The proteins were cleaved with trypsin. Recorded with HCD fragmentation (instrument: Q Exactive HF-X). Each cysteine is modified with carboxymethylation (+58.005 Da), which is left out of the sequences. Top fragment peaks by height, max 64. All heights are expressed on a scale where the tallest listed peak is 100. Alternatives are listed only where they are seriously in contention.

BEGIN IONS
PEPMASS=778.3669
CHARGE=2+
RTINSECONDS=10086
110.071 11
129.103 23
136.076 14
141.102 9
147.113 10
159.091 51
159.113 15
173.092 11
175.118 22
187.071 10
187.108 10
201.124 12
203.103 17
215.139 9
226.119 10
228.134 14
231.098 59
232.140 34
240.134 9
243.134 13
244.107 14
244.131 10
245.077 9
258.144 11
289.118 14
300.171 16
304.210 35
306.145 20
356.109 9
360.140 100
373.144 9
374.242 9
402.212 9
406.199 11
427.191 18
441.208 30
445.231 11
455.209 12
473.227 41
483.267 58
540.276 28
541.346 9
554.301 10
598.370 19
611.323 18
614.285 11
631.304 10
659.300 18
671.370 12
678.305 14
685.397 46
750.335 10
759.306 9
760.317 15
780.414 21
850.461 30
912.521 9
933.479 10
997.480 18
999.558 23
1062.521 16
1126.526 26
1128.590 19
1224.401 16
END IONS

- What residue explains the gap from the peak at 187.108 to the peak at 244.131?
  With a residue mass of 57.021, glycine (G) matches the gap of 57.023.

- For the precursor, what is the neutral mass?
  It is 1554.719 Da, since (m/z − 1.00728) × 2 gives that value.

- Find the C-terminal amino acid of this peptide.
  It is arginine (R).

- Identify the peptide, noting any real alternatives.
  SVGWEM(ox)APAGAPGPGR
P(correct): 99%

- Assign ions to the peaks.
  159.091: immonium W | 159.113: a2 | 175.118: y1 | 187.108: b2 | 226.119: b3-H2O | 232.140: y2 | 240.134: internal APA | 244.131: b3 | 483.267: y5 | 554.301: y6 | 611.323: y7 | 759.306: b7-H2O | 850.461: y10 | 997.480: y11 | 1126.526: y12

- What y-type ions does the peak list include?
  y1, y2, y5, y6, y7, y10, y11 and y12.

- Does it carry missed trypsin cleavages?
  None were missed.